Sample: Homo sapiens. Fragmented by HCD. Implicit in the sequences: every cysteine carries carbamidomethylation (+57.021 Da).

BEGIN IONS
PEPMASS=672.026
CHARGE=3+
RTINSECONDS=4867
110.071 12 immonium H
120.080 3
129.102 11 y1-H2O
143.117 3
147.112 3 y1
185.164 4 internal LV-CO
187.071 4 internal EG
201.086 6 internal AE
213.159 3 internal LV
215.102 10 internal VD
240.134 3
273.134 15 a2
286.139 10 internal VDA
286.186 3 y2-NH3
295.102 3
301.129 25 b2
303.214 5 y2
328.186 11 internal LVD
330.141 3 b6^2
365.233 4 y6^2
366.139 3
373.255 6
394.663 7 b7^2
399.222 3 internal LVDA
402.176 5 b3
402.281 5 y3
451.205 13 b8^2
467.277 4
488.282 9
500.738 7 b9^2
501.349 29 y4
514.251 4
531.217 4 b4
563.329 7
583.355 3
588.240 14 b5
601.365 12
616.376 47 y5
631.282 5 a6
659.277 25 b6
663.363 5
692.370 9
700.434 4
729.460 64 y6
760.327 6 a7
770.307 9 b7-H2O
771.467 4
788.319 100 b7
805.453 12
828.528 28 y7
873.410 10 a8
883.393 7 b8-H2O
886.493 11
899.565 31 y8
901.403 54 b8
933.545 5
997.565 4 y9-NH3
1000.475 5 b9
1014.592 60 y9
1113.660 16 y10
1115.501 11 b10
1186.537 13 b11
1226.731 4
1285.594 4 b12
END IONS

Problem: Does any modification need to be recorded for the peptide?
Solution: No modification to report.

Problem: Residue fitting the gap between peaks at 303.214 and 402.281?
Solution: The separation is 99.067, consistent with valine (V) at residue mass 99.068.

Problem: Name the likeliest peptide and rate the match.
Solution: HYTEGAELVDAVLDVVRK
Assignment confidence: almost certain, 99%
Other candidates: -

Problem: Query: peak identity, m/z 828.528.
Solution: The identity of the m/z 828.528 peak is y7: the last 7 residues (VLDVVRK), charge 1+.